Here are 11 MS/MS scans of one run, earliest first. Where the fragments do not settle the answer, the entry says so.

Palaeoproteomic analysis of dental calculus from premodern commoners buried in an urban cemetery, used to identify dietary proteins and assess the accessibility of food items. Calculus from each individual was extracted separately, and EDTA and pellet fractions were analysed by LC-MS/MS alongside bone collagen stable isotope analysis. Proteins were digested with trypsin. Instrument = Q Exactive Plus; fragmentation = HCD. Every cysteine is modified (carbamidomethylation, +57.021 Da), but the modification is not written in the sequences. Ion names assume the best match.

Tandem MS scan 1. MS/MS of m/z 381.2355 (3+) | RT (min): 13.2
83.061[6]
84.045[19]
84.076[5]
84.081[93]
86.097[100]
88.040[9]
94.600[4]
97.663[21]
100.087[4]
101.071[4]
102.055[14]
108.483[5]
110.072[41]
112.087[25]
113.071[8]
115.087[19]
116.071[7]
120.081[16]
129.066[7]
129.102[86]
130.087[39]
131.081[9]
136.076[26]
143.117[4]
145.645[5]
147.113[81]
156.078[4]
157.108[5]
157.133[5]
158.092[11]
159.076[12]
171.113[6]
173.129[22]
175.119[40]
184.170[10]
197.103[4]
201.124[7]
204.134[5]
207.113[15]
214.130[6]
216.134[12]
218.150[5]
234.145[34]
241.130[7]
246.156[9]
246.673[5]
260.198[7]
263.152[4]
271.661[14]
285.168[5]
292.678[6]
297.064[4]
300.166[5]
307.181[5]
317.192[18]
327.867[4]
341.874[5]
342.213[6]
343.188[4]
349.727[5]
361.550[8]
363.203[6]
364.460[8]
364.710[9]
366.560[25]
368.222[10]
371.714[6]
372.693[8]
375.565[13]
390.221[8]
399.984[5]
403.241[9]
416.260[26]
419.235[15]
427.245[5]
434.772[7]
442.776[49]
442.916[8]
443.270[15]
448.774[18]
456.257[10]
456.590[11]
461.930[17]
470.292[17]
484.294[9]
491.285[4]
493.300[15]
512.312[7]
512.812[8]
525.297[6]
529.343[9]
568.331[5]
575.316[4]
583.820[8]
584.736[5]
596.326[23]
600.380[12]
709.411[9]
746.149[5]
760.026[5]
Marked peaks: y(1) +R at 175.119, y(2) +A at 246.156, y(3) +A at 317.192, y(4) +V at 416.260, y(5) +I at 529.343, y(6) +A at 600.380, y(9)^2+ +AGR at 442.776, b(5)^2+ at 271.661, b(6)^2+ +A at 307.181, b(9)^2+ +IVA at 448.774, b(10)^2+ +A at 484.294, y(1)-18 at 157.108, y(1)-17 at 158.092, y(3)-17 at 300.166, y(5)-17 at 512.312, b(2)-17 at 241.130, b(5)-17 at 525.297, b(5)-17^2+ at 263.152, b(6)-17 at 596.326, b(7)-17 at 709.411, precursor-17^3+ at 375.565, internal-RAG at 285.168, L/I immonium at 86.097, R-17 immonium at 112.087
Rank 1: TRAGRAIVAAR, 0.98
Molecular formula: C47H88N20O13
Intensity explained: 30%
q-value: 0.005
Neutral mass: 1140.685 Da

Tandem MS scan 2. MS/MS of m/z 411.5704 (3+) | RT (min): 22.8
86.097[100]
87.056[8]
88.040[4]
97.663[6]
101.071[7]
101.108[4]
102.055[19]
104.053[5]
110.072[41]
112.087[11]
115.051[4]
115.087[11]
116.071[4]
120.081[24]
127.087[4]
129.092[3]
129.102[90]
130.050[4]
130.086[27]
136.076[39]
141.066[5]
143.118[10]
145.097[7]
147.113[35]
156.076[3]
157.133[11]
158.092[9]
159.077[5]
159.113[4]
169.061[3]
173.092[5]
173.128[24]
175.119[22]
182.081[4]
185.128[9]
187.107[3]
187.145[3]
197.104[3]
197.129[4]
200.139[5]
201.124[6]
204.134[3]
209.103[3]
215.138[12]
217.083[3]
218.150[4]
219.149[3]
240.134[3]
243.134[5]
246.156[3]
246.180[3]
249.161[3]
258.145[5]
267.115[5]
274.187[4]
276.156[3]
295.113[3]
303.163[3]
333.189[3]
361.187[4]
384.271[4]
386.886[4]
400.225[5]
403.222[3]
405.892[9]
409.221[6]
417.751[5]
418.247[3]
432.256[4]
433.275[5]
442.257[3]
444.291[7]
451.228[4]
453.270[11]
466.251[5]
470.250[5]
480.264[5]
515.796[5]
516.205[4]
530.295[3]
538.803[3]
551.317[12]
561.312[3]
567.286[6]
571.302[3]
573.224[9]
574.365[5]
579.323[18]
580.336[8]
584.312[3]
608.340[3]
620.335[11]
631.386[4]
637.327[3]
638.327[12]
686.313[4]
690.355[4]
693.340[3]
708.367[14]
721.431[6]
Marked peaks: y(1) +R at 175.119, y(2) +V at 274.187, y(4) +GL at 444.291, y(7)^2+ +AYR at 417.751, y(8)^2+ +A at 453.270, b(2) +GG at 115.051, b(6) at 470.250, b(10)^2+ at 480.264, y(1)-17 at 158.092, y(10)-17^2+ at 551.317, b(4)-17^2+ at 156.076, a(2) at 87.056, precursor-17^3+ at 405.892, L/I immonium at 86.097, R-17 immonium at 112.087, Y immonium at 136.076
Rank 1: GGGRAAYRGLVR, 0.80; alternatively another sequence or form, 0.20
Neutral mass: 1231.689 Da

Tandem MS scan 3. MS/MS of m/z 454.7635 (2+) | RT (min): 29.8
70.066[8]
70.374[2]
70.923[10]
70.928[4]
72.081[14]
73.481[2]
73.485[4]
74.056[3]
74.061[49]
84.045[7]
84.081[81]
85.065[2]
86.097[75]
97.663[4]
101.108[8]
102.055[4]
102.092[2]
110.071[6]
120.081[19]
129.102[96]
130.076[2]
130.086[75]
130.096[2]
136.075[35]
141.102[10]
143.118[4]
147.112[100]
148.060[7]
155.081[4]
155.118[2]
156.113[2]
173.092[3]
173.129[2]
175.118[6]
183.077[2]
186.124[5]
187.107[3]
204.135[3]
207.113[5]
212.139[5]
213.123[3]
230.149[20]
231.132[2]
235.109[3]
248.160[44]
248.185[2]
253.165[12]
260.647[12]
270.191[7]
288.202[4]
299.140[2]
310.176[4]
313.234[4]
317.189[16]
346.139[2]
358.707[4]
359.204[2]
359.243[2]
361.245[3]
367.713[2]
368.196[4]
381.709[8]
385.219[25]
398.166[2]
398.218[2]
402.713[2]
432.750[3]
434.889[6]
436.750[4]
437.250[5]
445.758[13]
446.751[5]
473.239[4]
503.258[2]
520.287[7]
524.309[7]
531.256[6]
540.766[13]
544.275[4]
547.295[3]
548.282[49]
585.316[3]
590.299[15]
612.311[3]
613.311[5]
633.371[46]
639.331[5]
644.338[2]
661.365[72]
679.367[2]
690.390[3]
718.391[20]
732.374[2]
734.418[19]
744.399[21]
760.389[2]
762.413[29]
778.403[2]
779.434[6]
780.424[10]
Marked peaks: y(1) +K at 147.112, y(2) +T at 248.160, y(3) +L at 361.245, y(4) +Y at 524.309, y(5) +D at 639.331, y(6)^2+ +R at 398.218, b(2) +IR at 270.191, b(3) +D at 385.219, b(4) +Y at 548.282, b(5) +L at 661.365, b(6) +T at 762.413, b(6)^2+ at 381.709, y(1)-18 at 129.102, y(1)-17 at 130.086, y(2)-18 at 230.149, y(2)-17 at 231.132, y(6)-17 at 778.403, b(2)-17 at 253.165, b(3)-17 at 368.196, b(4)-17 at 531.256, b(5)-17 at 644.338, b(6)-18 at 744.399, a(4) at 520.287, a(5) at 633.371, a(6) at 734.418, precursor-18^2+ at 445.758, T immonium at 74.061, K-17 immonium at 84.081, L/I immonium at 86.097, K immonium at 101.108, Y immonium at 136.075
Rank 1: IRDYLTK, 0.95
Molecular formula: C41H69N11O12
Intensity explained: 73%
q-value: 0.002
Neutral mass: 907.512 Da

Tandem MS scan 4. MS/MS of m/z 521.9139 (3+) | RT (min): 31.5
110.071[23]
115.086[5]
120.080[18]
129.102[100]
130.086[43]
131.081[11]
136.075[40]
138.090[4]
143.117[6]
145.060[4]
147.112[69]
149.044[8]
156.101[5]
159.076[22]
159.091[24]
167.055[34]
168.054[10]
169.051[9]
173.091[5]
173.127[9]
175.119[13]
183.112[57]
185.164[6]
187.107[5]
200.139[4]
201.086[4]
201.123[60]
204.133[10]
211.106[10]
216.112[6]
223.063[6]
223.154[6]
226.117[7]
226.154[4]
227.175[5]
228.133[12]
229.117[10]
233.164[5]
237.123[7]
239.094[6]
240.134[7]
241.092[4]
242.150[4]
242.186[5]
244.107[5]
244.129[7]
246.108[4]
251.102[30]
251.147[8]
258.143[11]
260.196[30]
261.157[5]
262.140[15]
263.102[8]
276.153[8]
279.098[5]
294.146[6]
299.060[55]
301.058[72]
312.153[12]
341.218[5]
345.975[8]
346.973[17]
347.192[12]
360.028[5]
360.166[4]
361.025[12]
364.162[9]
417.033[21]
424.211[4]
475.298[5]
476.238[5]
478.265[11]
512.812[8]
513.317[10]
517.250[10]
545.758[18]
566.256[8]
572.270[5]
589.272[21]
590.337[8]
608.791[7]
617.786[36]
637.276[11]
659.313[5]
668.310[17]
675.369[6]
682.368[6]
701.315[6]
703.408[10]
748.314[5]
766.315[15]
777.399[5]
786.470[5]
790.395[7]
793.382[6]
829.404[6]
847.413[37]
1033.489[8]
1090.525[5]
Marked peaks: y(1) +K at 147.112, y(2) +D at 262.140, y(6) at 790.395, y(7) +G at 847.413, y(7)^2+ at 424.211, y(8) +W at 1033.489, y(8)^2+ at 517.250, y(9) +G at 1090.525, y(9)^2+ at 545.758, y(10)^2+ +S at 589.272, y(12)^2+ +AS at 668.310, b(2) +LD at 229.117, y(1)-18 at 129.102, y(1)-17 at 130.086, y(2)-18 at 244.129, y(4)-17^2+ at 294.146, y(7)-18 at 829.404, y(12)-18^2+ at 659.313, b(2)-18 at 211.106, a(2) at 201.123, internal-ASS at 246.108, W immonium at 159.091
Rank 1: LDASSGWGEGRWDK, 0.90
Molecular formula: C68H98N20O23
Intensity explained: 35%
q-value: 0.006
Neutral mass: 1562.720 Da

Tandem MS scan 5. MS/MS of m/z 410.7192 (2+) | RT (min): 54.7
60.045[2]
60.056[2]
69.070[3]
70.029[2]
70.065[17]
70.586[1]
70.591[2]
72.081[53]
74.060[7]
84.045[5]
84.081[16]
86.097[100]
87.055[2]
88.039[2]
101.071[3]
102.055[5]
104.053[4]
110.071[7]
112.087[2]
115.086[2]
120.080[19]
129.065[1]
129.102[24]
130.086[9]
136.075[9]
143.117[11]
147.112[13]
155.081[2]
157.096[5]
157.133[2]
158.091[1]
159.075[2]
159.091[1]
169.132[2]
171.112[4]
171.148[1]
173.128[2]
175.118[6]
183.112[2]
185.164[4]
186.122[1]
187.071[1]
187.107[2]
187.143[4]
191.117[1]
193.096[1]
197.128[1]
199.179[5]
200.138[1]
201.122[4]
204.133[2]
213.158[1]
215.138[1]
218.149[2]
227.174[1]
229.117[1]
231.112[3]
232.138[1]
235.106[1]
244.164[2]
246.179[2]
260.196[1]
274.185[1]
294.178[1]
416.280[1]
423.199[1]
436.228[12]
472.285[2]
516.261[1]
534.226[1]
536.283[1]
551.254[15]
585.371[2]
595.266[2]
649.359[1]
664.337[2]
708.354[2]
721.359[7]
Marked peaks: no assignments
Rank 1: none found
Neutral mass: 819.424 Da

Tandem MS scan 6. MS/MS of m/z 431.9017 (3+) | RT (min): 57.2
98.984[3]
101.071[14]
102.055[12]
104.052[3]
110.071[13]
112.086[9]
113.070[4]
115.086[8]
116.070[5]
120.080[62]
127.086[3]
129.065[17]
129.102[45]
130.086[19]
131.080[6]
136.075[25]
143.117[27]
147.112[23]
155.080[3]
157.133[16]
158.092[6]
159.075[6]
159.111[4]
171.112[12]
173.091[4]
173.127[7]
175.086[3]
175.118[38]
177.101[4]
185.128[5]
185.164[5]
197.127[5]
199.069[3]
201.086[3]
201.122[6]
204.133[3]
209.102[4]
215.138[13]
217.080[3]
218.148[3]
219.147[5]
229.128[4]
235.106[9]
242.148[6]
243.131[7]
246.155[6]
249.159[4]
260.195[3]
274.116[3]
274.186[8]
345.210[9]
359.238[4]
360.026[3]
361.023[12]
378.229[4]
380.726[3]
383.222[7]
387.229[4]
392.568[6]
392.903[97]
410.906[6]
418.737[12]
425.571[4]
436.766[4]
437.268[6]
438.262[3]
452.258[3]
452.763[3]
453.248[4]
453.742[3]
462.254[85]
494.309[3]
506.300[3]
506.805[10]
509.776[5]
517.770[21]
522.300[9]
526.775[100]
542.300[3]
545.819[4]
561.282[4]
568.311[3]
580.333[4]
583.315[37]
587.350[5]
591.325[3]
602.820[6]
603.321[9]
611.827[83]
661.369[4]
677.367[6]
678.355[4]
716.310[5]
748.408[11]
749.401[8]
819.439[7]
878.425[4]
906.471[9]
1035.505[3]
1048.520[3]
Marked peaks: y(1) +R at 175.118, y(2) +A at 246.155, y(3) +L at 359.238, y(4) +Y at 522.300, y(6)^2+ +SR at 383.222, y(7)^2+ +A at 418.737, y(8)^2+ +S at 462.254, y(9)^2+ +E at 526.775, y(10)^2+ +L at 583.315, y(11)^2+ +G at 611.827, b(2) +AG at 129.065, b(3) +L at 242.148, y(1)-17 at 158.092, y(2)-17 at 229.128, y(5)-17 at 661.369, y(6)-17 at 748.408, y(7)-17 at 819.439, y(8)-17 at 906.471, y(8)-18^2+ at 453.248, y(8)-17^2+ at 453.742, y(9)-18^2+ at 517.770, y(11)-18^2+ at 602.820, a(2) at 101.071, internal-SA-28 at 131.080, internal-GL-28 at 143.117, internal-LA-28 at 157.133, internal-SA at 159.075, internal-GL at 171.112, internal-LA at 185.128, internal-ES-18 at 199.069, internal-LE-28 at 215.138, internal-ES at 217.080, internal-LE at 243.131, E immonium at 102.055, R-17 immonium at 112.086, Y immonium at 136.075
Rank 1: AGLESASRYLAR, 0.99
Molecular formula: C55H92N18O18
Intensity explained: 54%
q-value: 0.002
Neutral mass: 1292.683 Da

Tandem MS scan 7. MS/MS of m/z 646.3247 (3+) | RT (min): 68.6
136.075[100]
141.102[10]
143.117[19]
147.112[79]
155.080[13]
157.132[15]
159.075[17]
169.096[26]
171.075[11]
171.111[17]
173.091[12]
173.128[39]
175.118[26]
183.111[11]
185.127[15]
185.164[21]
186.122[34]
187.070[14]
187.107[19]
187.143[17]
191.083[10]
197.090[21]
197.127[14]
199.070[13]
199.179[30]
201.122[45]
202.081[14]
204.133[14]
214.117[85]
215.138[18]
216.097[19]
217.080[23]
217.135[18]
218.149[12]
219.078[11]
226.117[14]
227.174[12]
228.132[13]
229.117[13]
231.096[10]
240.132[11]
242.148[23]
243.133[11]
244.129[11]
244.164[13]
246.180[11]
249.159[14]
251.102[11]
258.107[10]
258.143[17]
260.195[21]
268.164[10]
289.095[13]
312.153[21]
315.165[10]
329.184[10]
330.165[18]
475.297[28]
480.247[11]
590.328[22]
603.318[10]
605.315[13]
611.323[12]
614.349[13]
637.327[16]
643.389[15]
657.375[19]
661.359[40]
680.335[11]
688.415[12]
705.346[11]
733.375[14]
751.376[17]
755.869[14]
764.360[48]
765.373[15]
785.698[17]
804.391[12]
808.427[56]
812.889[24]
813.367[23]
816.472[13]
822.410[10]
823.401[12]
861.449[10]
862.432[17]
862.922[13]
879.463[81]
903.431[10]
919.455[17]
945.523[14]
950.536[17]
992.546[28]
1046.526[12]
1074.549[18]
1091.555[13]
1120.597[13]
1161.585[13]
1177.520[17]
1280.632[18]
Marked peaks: no assignments
Rank 1: unidentified
Neutral mass: 1935.952 Da

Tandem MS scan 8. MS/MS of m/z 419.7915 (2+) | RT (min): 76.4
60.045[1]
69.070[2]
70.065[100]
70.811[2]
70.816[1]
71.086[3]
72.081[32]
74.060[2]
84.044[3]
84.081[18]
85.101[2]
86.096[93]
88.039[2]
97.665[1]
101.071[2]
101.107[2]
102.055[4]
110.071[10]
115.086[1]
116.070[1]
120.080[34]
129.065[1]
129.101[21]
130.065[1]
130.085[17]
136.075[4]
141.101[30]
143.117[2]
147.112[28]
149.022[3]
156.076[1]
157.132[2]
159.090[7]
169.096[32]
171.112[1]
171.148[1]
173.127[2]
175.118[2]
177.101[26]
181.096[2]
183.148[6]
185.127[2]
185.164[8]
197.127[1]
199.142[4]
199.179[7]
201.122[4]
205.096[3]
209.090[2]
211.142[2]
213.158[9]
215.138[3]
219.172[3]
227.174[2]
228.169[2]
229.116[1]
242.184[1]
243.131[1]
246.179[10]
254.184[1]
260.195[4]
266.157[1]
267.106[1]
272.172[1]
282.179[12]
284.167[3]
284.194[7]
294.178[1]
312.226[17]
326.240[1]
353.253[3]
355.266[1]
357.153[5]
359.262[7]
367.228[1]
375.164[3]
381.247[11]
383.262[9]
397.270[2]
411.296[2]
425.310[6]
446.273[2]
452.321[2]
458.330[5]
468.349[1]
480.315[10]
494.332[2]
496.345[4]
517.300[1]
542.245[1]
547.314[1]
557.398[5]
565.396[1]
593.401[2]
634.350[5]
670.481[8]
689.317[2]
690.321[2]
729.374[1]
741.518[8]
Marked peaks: y(1) +K at 147.112, y(2) +V at 246.179, y(3) +L at 359.262, y(4) +V at 458.330, y(5) +V at 557.398, y(6) +I at 670.481, y(7) +A at 741.518, b(2) +PA at 169.096, b(3) +I at 282.179, b(4) +V at 381.247, b(5) +V at 480.315, b(6) +L at 593.401, y(1)-18 at 129.101, y(1)-17 at 130.085, y(2)-18 at 228.169, a(2) at 141.101, a(3) at 254.184, a(4) at 353.253, a(5) at 452.321, internal-AI-28 at 157.132, internal-VV-28 at 171.148, internal-AI at 185.127, internal-IV-28 at 185.164, internal-VV at 199.142, internal-IV at 213.158, internal-AIV at 284.194, internal-IVV at 312.226, internal-AIVV at 383.262, internal-VVLV at 411.296, internal-IVVL at 425.310, P immonium at 70.065, V immonium at 72.081, K-17 immonium at 84.081, L/I immonium at 86.096, K immonium at 101.107
Rank 1: PAIVVLVK, 0.98
Molecular formula: C41H75N9O9
Intensity explained: 72%
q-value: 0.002
Neutral mass: 837.568 Da

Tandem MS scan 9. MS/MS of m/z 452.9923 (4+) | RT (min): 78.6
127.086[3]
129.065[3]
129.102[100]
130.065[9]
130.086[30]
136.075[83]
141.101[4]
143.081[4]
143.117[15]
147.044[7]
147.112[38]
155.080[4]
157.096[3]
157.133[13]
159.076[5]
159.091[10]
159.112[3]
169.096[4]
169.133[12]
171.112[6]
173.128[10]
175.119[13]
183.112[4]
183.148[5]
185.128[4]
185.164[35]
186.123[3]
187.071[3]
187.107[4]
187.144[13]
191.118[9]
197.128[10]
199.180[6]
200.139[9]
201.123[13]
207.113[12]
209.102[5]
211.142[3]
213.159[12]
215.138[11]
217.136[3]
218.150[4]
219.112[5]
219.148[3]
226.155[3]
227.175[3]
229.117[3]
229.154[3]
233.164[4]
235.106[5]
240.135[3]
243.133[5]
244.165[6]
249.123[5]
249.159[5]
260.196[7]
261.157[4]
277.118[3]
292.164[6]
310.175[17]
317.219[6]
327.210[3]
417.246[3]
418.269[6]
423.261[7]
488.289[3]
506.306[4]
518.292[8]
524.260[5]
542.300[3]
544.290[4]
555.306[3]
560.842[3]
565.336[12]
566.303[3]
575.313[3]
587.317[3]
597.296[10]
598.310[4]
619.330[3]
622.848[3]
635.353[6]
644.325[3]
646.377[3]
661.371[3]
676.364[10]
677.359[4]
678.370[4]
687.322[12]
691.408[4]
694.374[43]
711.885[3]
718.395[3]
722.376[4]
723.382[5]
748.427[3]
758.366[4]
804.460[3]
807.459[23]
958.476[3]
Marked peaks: no assignments
Rank 1: no reliable match
Neutral mass: 1807.940 Da

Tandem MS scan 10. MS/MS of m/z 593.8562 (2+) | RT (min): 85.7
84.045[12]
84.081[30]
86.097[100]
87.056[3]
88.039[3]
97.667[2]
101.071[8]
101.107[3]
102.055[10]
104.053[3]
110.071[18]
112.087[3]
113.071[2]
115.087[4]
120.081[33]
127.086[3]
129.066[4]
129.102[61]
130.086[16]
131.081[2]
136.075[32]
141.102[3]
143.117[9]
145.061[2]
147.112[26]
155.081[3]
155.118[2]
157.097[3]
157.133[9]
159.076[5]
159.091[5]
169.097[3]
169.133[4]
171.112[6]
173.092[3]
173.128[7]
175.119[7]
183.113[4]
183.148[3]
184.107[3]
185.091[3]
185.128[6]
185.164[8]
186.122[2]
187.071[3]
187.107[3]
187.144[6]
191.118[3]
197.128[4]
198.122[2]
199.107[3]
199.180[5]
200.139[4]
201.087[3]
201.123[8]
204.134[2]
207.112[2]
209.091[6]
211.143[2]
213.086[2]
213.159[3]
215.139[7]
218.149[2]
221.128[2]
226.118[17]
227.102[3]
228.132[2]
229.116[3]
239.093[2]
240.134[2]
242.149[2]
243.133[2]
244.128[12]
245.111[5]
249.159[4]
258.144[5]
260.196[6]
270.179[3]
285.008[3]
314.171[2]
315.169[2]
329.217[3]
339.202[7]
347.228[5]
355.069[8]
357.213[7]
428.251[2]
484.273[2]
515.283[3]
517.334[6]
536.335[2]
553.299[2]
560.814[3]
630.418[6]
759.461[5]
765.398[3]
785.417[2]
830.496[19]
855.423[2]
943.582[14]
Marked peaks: y(1) +K at 147.112, y(2) +L at 260.196, y(3) +S at 347.228, y(5) +GL at 517.334, y(6) +L at 630.418, y(7) +E at 759.461, y(8) +A at 830.496, y(9) +L at 943.582, y(10)^2+ +K at 536.335, b(2) +DK at 244.128, b(3) +L at 357.213, b(4) +A at 428.251, y(1)-18 at 129.102, y(1)-17 at 130.086, b(2)-18 at 226.118, b(2)-17 at 227.102, b(3)-18 at 339.202, a(1) at 88.039, a(3) at 329.217, internal-GLS-18 at 240.134, internal-GLS at 258.144, internal-LAE at 314.171, E-18 immonium at 84.045, K-17 immonium at 84.081, L/I immonium at 86.097, K immonium at 101.107, E immonium at 102.055
Rank 1: DKLAELGLSLK, 0.99
Molecular formula: C53H95N13O17
Intensity explained: 53%
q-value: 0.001
Neutral mass: 1185.698 Da

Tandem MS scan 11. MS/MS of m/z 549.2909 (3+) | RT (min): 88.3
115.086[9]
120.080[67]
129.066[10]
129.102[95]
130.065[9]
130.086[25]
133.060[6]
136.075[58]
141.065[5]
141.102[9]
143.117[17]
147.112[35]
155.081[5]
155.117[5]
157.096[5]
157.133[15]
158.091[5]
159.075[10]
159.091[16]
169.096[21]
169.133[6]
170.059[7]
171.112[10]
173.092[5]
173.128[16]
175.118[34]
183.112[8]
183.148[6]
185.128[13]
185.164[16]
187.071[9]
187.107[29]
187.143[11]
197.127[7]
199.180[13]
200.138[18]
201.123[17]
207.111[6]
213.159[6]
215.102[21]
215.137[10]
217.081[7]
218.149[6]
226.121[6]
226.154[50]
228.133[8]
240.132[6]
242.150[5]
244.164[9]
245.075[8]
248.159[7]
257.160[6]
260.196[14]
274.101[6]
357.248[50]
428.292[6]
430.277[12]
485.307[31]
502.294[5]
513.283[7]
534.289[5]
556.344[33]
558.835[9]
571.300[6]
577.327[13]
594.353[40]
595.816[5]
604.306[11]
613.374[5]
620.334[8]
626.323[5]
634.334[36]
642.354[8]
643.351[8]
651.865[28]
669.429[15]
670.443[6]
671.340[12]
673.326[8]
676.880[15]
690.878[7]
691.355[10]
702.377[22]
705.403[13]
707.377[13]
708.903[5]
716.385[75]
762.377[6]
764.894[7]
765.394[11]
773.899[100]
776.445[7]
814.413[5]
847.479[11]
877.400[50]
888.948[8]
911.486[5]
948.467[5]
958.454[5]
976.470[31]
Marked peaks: y(1) +R at 175.118, y(4) +GVV at 430.277, y(7) +GAF at 705.403, y(8) +A at 776.445, y(9) +A at 847.479, y(10)^2+ +R at 502.294, y(11)^2+ +L at 558.835, y(12)^2+ +A at 594.353, y(13)^2+ +D at 651.865, y(14)^2+ +E at 716.385, y(15)^2+ +D at 773.899, b(2) +VD at 215.102, y(1)-17 at 158.091, y(2)-17 at 257.160, y(13)-17^2+ at 643.351, y(14)-18^2+ at 707.377, y(15)-18^2+ at 764.894, y(15)-17^2+ at 765.394, a(2) at 187.107, F immonium at 120.080
Rank 1: VDEDALRAAGAFGVVR, 0.99
Molecular formula: C71H116N22O23
Intensity explained: 31%
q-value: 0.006
Neutral mass: 1644.851 Da